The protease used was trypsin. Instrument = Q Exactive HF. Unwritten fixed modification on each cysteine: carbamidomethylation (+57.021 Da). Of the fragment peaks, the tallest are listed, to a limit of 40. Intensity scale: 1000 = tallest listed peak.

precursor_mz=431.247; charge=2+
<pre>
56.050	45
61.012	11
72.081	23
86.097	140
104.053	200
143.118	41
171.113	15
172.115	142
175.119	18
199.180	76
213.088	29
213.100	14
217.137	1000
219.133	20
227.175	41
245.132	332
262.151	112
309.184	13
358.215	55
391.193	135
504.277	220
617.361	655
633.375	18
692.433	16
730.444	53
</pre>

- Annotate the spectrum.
  175.12 → y1 +R
262.15 → y2 +S
391.19 → y3 +E
504.28 → y4 +I
617.36 → y5 +L
309.18 → y5 2+
730.44 → y6 +I
245.13 → b2 +MI
358.22 → b3 +L
217.14 → a2
199.18 → int(IL-CO)
227.18 → int(IL)
86.10 → L/I immonium
104.05 → M immonium

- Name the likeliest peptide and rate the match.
  * MILIESR, probability 99%

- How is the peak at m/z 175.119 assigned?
  For m/z 175.119, the assignment is y1: the last residue (R), charge 1+.